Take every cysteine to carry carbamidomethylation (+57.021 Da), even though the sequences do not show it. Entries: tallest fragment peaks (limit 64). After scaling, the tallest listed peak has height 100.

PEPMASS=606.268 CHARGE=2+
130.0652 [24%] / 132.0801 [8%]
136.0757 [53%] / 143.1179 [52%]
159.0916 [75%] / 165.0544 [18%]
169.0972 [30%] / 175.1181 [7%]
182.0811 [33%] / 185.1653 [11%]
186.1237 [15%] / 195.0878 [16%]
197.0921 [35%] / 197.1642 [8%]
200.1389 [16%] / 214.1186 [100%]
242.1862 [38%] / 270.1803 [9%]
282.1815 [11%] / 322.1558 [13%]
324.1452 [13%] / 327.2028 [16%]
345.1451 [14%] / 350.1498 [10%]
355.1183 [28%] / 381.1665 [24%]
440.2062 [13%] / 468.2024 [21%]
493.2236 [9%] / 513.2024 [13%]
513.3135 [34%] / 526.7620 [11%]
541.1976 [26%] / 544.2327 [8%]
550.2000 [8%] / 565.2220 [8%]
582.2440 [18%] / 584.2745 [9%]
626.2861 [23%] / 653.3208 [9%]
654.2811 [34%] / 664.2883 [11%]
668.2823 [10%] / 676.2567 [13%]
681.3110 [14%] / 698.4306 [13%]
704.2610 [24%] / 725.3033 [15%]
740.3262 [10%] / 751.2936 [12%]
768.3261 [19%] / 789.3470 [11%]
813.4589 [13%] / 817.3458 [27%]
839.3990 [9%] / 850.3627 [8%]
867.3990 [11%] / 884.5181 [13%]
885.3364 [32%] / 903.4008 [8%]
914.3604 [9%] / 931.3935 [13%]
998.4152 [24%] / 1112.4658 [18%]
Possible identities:
  VNLCGHWYY, probability 0.99
Modifications: only the fixed ones; Calculated monoisotopic mass: 1210.5230 Da; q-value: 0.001; Source protein: ADAMTS-like protein 2 (Adamtsl2, Q7TSK7); Residues: 936-944; Organism: Mus musculus; Order not shown by the fragments: none
Peak identities:
130.0652 [24%] = unknown / 132.0801 [8%] = unknown
136.0757 [53%] = Y immonium / 143.1179 [52%] = unknown
159.0916 [75%] = W immonium / 165.0544 [18%] = unknown
169.0972 [30%] = unknown / 175.1181 [7%] = unknown
182.0811 [33%] = y1 / 185.1653 [11%] = unknown
186.1237 [15%] = a2 / 195.0878 [16%] = unknown
197.0921 [35%] = b2-NH3 / 197.1642 [8%] = unknown
200.1389 [16%] = unknown / 214.1186 [100%] = b2
242.1862 [38%] = unknown / 270.1803 [9%] = unknown
282.1815 [11%] = unknown / 322.1558 [13%] = unknown
324.1452 [13%] = unknown / 327.2028 [16%] = b3
345.1451 [14%] = y2 / 350.1498 [10%] = unknown
355.1183 [28%] = int. CGH / 381.1665 [24%] = int. GHW
440.2062 [13%] = unknown / 468.2024 [21%] = int. LCGH
493.2236 [9%] = unknown / 513.2024 [13%] = unknown
513.3135 [34%] = unknown / 526.7620 [11%] = unknown
541.1976 [26%] = int. CGHW / 544.2327 [8%] = int. GHWY
550.2000 [8%] = unknown / 565.2220 [8%] = unknown
582.2440 [18%] = unknown / 584.2745 [9%] = unknown
626.2861 [23%] = unknown / 653.3208 [9%] = a6
654.2811 [34%] = unknown / 664.2883 [11%] = b6-NH3
668.2823 [10%] = y4 / 676.2567 [13%] = unknown
681.3110 [14%] = b6 / 698.4306 [13%] = unknown
704.2610 [24%] = unknown / 725.3033 [15%] = y5
740.3262 [10%] = unknown / 751.2936 [12%] = unknown
768.3261 [19%] = unknown / 789.3470 [11%] = unknown
813.4589 [13%] = unknown / 817.3458 [27%] = unknown
839.3990 [9%] = a7 / 850.3627 [8%] = b7-NH3
867.3990 [11%] = b7 / 884.5181 [13%] = unknown
885.3364 [32%] = y6 / 903.4008 [8%] = unknown
914.3604 [9%] = unknown / 931.3935 [13%] = unknown
998.4152 [24%] = y7 / 1112.4658 [18%] = y8

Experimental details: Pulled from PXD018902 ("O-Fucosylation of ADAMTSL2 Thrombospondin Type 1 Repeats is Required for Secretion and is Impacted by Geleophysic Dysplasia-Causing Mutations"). Source species: Mus musculus. Sample conditions: strain: HEK293T (expression host); material: purified recombinant ADAMTSL2-Myc-6xHis protein. The digesting enzyme was trypsin. Setup: Q Exactive, HCD.